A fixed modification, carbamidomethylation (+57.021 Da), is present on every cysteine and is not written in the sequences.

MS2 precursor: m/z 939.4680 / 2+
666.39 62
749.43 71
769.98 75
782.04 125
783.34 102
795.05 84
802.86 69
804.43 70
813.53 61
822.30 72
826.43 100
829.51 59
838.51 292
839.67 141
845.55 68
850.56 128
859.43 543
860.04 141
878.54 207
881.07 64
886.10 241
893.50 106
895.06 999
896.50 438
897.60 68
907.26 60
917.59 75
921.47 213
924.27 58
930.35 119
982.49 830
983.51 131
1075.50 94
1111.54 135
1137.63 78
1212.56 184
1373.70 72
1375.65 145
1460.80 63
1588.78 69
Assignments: y10 at 982.49, y11 +E at 1111.54, y12 +T at 1212.56, y13 +Y at 1375.65, y14++ +Y at 769.98, y15++ +L at 826.43, b5 at 666.39, b7 +TE at 896.50, b10 +PGS at 1137.63, b12 +HV at 1373.70, b13 +S at 1460.80, b14 +Q at 1588.78, b14++ at 795.05, b15++ +E at 859.43, b16++ +A at 895.06, b6-H2O at 749.43, b7-H2O at 878.54, b15-H2O++ at 850.56, b16-H2O++ at 886.10, parent-H2O++ at 930.35, b7 13C at 897.60, y10 13C at 983.51
Ranking: {"IILYYTEPGSHVSQEAA": "99%"}
Mods: none; Calculated monoisotopic mass: 1876.9207 Da; Explained intensity: 72%; Protein: Collagen alpha-1(XV) chain (COL15A1, P39059); Species: Homo sapiens; Neutral mass: 1876.921 Da; Order taken from the database: P8-S10, H11-V12

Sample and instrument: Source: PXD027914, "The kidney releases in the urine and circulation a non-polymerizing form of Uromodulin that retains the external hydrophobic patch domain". Sample species: Homo sapiens. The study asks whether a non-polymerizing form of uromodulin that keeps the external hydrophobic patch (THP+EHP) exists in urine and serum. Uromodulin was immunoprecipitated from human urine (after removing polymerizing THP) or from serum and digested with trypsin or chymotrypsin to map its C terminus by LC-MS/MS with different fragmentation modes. Recorded for this sample: method: Orbitrap Fusion Lumos, trypsin digest, CID. Peptides were generated by digestion with trypsin. Fragmentation type: CID. Low-resolution MS/MS; allow 0.5 m/z on fragment masses.